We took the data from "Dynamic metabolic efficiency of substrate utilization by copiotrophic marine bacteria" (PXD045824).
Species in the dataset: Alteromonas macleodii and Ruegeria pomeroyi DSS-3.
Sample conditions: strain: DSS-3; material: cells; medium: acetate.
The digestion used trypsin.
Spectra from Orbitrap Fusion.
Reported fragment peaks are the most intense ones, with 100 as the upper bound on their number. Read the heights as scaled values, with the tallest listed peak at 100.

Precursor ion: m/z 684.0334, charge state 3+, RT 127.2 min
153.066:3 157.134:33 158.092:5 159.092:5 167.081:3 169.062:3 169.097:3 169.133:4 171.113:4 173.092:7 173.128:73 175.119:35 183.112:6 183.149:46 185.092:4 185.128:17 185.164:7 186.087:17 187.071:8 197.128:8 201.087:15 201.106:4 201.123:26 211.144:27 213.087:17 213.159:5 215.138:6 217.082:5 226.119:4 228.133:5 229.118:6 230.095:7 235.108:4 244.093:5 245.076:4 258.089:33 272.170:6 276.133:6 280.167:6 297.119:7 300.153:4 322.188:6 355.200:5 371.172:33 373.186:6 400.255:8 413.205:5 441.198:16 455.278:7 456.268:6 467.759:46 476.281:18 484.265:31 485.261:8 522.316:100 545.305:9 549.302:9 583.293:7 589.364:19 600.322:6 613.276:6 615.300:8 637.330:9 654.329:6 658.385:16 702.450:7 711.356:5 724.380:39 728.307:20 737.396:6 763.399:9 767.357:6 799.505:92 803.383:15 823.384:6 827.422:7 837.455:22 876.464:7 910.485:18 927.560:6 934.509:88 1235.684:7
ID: SLPC[Carbamidomethyl]ILMTSLPLSDPLHR (confidence 90%)
Modified residues: carbamidomethylation on C4
Elemental formula: C90H152N24O26S2
Calculated mass: 2049.0751 Da
Share of listed intensity explained: 40%
Cleavages seen: 7 of 17
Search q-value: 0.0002
Species: Ruegeria pomeroyi
Stretches of unproven order: S1-L2, P3-M7, T8-L10, S13-D14, P15-H17
Annotated peaks: 175.119 -> y1 +R, 522.316 -> y4 +PLH, 724.380 -> y6 +SD, 837.455 -> y7 +L, 934.509 -> y8 +P, 467.759 -> y8²⁺, 1235.684 -> y11 +TSL, 201.123 -> b2 +SL, 158.092 -> y1-NH3, 183.112 -> b2-H2O, 280.167 -> b3-H2O, 173.128 -> a2, 371.172 -> LPC[Carbamidomethyl] internal, 413.205 -> PLSD internal, 615.300 -> PC[Carbamidomethyl]ILM internal